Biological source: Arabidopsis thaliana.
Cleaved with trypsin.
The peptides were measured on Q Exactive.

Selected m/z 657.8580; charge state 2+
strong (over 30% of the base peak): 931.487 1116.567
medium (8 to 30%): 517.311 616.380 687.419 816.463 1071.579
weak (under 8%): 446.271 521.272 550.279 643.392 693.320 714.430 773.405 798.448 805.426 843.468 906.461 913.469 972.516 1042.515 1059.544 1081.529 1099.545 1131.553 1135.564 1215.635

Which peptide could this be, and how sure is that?
VVGQDEAVAAISR (confidence 0.99)

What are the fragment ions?
y(4) (446.271), y(5) (517.311), y(10)-H2O^2+ (521.272), y(11)-NH3^2+ (550.279), y(6) (616.380), y(7) (687.419), y(8)-H2O (798.448), y(8) (816.463), y(9)-H2O (913.469), y(9) (931.487), y(10)-NH3 (1042.515), y(10) (1059.544), y(11)-NH3 (1099.545), y(11) (1116.567), y(12) (1215.635)